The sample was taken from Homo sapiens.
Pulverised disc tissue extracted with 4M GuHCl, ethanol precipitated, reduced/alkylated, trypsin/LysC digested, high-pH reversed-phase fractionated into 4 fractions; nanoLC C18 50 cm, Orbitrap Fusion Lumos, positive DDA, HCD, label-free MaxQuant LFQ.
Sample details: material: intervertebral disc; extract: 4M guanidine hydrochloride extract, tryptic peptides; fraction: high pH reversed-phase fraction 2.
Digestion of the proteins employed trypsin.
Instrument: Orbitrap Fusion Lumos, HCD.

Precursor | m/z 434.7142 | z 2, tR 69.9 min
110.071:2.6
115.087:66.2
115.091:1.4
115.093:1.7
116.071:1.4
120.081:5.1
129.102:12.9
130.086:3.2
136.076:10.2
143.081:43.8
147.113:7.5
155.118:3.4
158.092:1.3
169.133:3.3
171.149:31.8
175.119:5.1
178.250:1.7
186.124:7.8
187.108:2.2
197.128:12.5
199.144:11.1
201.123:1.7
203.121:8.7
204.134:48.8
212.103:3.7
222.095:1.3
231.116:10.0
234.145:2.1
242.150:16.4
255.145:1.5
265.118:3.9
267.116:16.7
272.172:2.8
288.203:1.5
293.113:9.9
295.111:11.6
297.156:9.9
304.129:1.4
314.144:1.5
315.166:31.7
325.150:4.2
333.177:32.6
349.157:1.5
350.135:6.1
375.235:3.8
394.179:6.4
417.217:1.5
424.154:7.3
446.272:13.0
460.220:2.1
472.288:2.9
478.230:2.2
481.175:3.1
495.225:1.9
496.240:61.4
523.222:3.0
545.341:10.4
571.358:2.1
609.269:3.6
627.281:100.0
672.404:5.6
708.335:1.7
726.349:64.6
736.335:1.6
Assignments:
y1	147.11
y2	204.13
y3	333.18
y4	496.24
y5	627.28
y5^2+	314.14
y6	726.35
b1	143.08
b2	242.15
y1-18	129.10
y1-17	130.09
y2-18	186.12
y2-17	187.11
y3-18	315.17
y4-18	478.23
y5-18	609.27
y6-18	708.34
a1	115.09
int VM-28	203.12
int VM	231.12
int YE-28	265.12
int MY-28	267.12
int YE	293.11
int MY	295.11
int YEG	350.14
int VMY	394.18
int MYE	424.15
int MYEG	481.18
int VMYE	523.22
imm. Y	136.08
Candidates, best first:
#1 (+43.01)-VVMYEGK - 85%
#2 another sequence or form - 15%
PTMs: carbamylation on the N-terminus
Monoisotopic mass: 867.4160 Da
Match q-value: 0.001
From protein: Thrombospondin-1 (THBS1, P07996)
Species: Homo sapiens
Observed mass: 867.414 Da